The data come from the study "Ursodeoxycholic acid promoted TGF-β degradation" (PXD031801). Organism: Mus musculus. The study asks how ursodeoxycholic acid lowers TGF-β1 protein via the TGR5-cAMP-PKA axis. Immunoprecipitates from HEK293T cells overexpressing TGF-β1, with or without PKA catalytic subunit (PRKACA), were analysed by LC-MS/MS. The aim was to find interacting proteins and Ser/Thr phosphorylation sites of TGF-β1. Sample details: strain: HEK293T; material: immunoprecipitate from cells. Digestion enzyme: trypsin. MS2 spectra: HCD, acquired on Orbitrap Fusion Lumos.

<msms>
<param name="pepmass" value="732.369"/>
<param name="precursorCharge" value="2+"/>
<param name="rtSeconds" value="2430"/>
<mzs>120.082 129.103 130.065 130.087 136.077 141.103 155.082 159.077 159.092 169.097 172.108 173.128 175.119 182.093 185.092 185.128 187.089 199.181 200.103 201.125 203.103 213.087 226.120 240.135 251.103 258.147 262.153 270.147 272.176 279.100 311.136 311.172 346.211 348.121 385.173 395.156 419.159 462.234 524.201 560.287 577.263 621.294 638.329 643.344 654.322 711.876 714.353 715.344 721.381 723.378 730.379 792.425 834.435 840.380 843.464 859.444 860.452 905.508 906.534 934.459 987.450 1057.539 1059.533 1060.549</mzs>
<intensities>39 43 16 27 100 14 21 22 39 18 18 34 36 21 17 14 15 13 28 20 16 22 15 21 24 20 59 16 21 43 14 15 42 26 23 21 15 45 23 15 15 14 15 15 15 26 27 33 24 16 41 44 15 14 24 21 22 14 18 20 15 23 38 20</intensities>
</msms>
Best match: ISGFTDISPEELR, probability 99%
Elemental formula: C64H102N16O23 | Theoretical neutral mass: 1462.7304 Da | Backbone bonds with an ion: 7 of 12 | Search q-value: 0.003 | Taxon: Mus musculus | Neutral mass: 1462.723 Da | Order not shown by the fragments: I1-S2, T5-D6, P9-L12
Peak identities: 175.119 is y1 | 643.344 is y5 | 730.379 is y6 | 843.464 is y7 | 1059.533 is y9 | 201.125 is b2 | 258.147 is b3 | 621.294 is b6 | 240.135 is b3-H2O | 173.128 is a2 | 723.378 is prec-H2O 2+ | 120.082 is imm(F)